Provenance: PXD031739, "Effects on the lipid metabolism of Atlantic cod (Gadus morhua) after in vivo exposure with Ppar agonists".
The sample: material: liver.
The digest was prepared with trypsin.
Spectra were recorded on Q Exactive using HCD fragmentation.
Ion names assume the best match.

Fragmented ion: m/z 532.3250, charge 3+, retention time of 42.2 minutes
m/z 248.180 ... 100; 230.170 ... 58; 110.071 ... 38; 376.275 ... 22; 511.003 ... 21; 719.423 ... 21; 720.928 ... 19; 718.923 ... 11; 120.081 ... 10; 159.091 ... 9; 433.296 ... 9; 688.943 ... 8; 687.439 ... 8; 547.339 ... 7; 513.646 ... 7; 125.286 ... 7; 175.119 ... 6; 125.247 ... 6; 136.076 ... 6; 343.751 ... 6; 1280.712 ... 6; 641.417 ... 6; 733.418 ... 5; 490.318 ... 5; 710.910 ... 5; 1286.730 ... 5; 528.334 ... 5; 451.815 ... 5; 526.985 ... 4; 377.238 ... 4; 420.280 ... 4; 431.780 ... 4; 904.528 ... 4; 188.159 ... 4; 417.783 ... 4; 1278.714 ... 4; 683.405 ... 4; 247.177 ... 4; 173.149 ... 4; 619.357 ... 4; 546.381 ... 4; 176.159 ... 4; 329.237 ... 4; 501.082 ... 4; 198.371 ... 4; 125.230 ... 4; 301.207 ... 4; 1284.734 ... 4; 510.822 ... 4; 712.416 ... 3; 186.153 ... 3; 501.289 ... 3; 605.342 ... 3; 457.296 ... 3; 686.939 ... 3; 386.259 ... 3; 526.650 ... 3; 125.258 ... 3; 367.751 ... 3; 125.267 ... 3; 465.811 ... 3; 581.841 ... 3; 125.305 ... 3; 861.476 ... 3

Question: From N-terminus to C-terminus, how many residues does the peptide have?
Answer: 7 residues in total.

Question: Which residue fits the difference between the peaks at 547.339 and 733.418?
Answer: gap=186.079; residue=tryptophan (W); residue mass=186.079

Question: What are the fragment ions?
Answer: 376.275 = y1, 433.296 = y2, 547.339 = y3, 733.418 = y4, 861.476 = y5, 377.238 = b1, 367.751 = b2(2+), 431.780 = b3(2+), 581.841 = b5(2+), 526.650 = precursor-NH3(3+), 120.081 = F immonium, 159.091 = W immonium, 230.170 = tag ion, 526.985 = precursor-NH3(3+) M+1

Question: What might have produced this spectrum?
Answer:
  [TMT6plex]-FK[TMT6plex]QWNGK[TMT6plex] (high, 99%)

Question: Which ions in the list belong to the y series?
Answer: y1, y2, y3, y4 and y5.

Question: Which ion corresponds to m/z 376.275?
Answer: Peak m/z 376.275 -> y1: the last residue (K), charge 1+.